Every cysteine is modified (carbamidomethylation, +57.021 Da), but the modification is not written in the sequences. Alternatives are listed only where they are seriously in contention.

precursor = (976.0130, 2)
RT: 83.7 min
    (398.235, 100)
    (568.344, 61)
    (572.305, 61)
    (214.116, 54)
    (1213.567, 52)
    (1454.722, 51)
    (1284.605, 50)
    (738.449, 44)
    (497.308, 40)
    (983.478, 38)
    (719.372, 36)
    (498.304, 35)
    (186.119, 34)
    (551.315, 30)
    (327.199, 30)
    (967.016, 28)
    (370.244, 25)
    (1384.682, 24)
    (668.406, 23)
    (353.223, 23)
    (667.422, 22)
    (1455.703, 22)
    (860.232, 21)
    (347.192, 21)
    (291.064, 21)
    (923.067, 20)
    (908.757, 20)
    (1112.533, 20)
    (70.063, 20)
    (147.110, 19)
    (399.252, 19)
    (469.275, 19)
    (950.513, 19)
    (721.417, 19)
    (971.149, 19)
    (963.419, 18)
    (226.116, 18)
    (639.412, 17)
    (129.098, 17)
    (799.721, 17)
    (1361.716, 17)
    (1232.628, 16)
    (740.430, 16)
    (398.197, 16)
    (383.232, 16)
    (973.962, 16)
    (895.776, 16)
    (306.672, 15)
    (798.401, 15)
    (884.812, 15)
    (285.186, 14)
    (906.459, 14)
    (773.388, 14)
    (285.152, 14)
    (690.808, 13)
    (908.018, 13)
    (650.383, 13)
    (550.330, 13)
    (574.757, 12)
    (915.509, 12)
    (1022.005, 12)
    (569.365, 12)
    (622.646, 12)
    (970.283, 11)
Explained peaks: 70.06 P immonium, 147.11 y1, 214.12 b2, 226.12 internal PQ, 327.20 b3, 347.19 y3, 370.24 a4, 398.24 b4, 497.31 b5, 550.33 b6-H2O, 551.32 b6-NH3, 568.34 b6, 572.31 y5, 639.41 a7, 650.38 b7-NH3, 667.42 b7, 719.37 y6, 721.42 b8-NH3, 738.45 b8, 950.51 b10-H2O, 967.02 prec-H2O^2, 983.48 y8, 1112.53 y9, 1213.57 y10, 1232.63 b12, 1284.61 y11, 1361.72 b13-H2O, 1454.72 y13
Ranked matches:
- NVLAVAVATEYTFPQAEK - very high
Chemical formula: C89H139N21O28 | Calculated mass: 1950.0098 Da | Precursor mass error: +0.8 ppm | Cleavages seen: 13 of 17 | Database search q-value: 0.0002 | Protein: 60S acidic ribosomal protein P0 (L484_026391, W9R644) | Location: 250-267 | Neutral mass: 1950.011 Da | Order not fixed by the main ion series: N1-V2, Y11-T12, P14-Q15, A16-E17

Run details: The sample was sourced from Morus alba. Sample details: material: suspension culture cells; extract: total protein, phenol extraction, tryptic digest. The proteins were cleaved with trypsin. Data were collected with CID fragmentation on 6550 iFunnel Q-TOF LC/MS.